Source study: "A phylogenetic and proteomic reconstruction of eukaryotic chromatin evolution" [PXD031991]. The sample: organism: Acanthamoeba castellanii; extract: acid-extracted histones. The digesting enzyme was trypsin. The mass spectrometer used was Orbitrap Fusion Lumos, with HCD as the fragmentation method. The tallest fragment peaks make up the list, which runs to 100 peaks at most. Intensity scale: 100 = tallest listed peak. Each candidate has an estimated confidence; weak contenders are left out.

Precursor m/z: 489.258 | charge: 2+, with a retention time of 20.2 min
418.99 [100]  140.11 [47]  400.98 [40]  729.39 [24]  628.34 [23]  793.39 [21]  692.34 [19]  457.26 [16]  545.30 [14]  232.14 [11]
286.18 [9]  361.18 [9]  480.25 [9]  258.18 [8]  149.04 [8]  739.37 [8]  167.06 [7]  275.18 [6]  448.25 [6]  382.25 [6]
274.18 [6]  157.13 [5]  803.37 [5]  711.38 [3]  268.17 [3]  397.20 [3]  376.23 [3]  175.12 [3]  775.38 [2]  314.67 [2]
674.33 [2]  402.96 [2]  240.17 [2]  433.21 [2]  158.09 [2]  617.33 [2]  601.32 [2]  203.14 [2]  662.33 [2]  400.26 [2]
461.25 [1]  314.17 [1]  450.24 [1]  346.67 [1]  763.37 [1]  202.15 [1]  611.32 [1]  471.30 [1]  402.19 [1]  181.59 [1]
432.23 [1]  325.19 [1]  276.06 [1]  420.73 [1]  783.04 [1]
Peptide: K[Propionyl]TM[Oxidation]K[Propionyl]EGR (0.75); or [Propionyl]-KTM[Oxidation]K[Propionyl]EGR (0.15)
The site of the modification is ambiguous.
Annotated peaks (first sequence): 175.12 y1 | 232.14 y2 | 361.18 y3 | 545.30 y4 | 692.34 y5 | 346.67 y5 2+ | 793.39 y6 | 397.20 y6 2+ | 286.18 b2 | 433.21 b3 | 617.33 b4 | 158.09 y1-NH3 | 628.34 y5-CH4SO | 674.33 y5-H2O | 314.67 y5-CH4SO 2+ | 729.39 y6-CH4SO | 775.38 y6-H2O | 268.17 b2-H2O | 157.13 a1 | 258.18 a2 | 457.26 p-CH4SO 2+ | 480.25 p-H2O 2+